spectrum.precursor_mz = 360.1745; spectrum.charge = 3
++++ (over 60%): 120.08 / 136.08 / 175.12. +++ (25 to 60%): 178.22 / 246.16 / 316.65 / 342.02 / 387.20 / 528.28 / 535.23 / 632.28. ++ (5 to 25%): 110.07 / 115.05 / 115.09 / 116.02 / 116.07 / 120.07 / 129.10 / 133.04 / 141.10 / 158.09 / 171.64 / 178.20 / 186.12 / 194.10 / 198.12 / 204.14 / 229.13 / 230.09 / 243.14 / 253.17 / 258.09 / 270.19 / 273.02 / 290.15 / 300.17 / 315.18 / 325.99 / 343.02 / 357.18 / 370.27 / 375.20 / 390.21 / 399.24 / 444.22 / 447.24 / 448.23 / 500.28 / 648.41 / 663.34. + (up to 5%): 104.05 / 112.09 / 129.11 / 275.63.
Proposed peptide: K[+114.0429]GFPC[+57.0215]EAR
Assignment confidence: firm, 99%
Competing matches: none close
Modifications: a diglycine remnant of ubiquitin on K1 and carbamidomethylation on C5; Cleavages seen: 6 of 7; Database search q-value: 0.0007; Protein match: Huntingtin (HTT, P42858); Protein positions: 2967-2974; Taxon: Homo sapiens
Peak assignments: 112.09: imm R-NH3 | 120.08: imm F | 133.04: imm C(cam) | 158.09: y1-NH3 | 175.12: y1 | 229.13: y2-NH3 | 230.09: internal PC[+57.0215]-CO | 246.16: y2 | 258.09: internal PC[+57.0215] | 300.17: b2 | 316.65: y5^2+ | 357.18: y3-H2O | 375.20: y3 | 447.24: b3 | 535.23: y4 | 632.28: y5

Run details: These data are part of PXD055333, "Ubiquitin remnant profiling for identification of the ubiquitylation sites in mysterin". Organism of origin: Homo sapiens. Sample details: strain: HEK293T; material: cells; genotype: mysterin RING finger mutant (H4014N) overexpression; extract: K-ε-GG ubiquitin remnant peptide enrichment. Enzymatic digestion was performed using trypsin. MS2 spectra: HCD, acquired on Orbitrap Fusion Lumos.